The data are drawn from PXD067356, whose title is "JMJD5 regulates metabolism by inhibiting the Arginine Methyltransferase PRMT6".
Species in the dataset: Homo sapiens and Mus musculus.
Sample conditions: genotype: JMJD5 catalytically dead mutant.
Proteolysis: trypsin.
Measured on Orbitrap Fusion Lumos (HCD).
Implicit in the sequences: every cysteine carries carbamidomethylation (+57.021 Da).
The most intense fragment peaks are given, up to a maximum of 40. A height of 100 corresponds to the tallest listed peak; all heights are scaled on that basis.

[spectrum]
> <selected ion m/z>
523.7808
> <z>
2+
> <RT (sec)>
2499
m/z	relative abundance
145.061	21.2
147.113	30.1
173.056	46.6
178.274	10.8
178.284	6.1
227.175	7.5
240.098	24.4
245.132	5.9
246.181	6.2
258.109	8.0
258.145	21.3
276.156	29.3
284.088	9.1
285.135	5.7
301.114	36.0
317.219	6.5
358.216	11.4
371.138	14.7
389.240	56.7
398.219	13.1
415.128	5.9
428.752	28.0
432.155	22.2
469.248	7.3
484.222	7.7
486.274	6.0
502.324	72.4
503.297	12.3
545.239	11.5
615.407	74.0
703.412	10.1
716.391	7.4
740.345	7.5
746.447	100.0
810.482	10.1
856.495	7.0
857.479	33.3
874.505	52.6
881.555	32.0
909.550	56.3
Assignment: (+43.01)-EQMLLLEK
Confidence: strong, 90%
Other candidates: nothing close
PTMs: carbamylation on the N-terminus; Formula: C45H79N11O15S; Share of listed intensity explained: 74%; From protein: HAUS augmin-like complex subunit 4 (HAUS4, Q9H6D7); Location: 222-229; Organism: Homo sapiens; Observed mass: 1045.547 Da; Residues the ladder does not order: none
Peaks accounted for:
145.061 → a1+
147.113 → y1+
173.056 → b1+
227.175 → int. LL
245.132 → int. ML
258.145 → y2-H2O+
276.156 → y2+
284.088 → b2-NH3+
301.114 → b2+
358.216 → int. MLL
389.240 → y3+
415.128 → b3-NH3+
428.752 → y7-H2O++
432.155 → b3+
486.274 → int. QMLL
502.324 → y4+
545.239 → b4+
615.407 → y5+
746.447 → y6+
856.495 → y7-H2O+
857.479 → y7-NH3+
874.505 → y7+